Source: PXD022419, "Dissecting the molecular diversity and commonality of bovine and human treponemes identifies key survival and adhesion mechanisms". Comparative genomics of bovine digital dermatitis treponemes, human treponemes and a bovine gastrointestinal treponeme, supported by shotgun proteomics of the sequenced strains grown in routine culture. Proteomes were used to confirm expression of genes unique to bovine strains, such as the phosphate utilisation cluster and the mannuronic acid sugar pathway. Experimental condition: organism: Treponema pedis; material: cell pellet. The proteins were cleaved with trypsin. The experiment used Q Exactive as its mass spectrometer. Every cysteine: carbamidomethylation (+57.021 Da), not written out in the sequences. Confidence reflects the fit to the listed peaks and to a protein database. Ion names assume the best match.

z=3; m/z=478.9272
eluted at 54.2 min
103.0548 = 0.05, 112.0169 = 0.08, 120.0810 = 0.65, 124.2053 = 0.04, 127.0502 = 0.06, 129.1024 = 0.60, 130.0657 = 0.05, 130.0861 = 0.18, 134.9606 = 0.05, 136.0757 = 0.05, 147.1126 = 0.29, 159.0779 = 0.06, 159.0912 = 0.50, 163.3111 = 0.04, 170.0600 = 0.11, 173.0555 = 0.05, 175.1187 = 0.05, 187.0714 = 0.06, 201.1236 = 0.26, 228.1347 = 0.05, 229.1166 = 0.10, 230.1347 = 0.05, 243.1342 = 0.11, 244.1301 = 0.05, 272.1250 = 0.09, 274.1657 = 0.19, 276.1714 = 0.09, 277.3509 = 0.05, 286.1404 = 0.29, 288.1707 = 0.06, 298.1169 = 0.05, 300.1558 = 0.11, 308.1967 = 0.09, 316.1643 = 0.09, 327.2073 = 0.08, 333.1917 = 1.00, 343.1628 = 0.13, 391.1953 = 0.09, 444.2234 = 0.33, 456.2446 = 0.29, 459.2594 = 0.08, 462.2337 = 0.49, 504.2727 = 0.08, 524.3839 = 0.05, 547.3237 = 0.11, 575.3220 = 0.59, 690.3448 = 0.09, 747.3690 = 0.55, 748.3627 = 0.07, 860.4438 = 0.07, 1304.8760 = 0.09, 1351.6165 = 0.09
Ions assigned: {"147.1126": "y(1)", "333.1917": "y(2)", "690.3448": "y(5)", "747.3690": "y(6)", "276.1714": "b(2)", "391.1953": "b(3)", "462.2337": "b(4)", "575.3220": "b(5)", "860.4438": "b(8)", "129.1024": "y(1)-H2O", "130.0861": "y(1)-NH3", "316.1643": "y(2)-NH3", "444.2234": "b(4)-H2O", "547.3237": "a(5)", "159.0779": "int(DA-CO)", "173.0555": "int(GD)", "187.0714": "int(DA)", "201.1236": "int(DI-CO)", "229.1166": "int(DI)", "243.1342": "int(IE)", "244.1301": "int(KD)", "286.1404": "int(LGD)", "300.1558": "int(DAL)", "120.0810": "F immonium", "159.0912": "W immonium"}
Proposed peptides:
1) FKDALLGDIEWK | 99%
Calculated monoisotopic mass: 1433.7555 Da | Explained intensity: 76% | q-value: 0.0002 | Neutral mass: 1433.760 Da | Order not shown by the fragments: F1-K2, I9-E10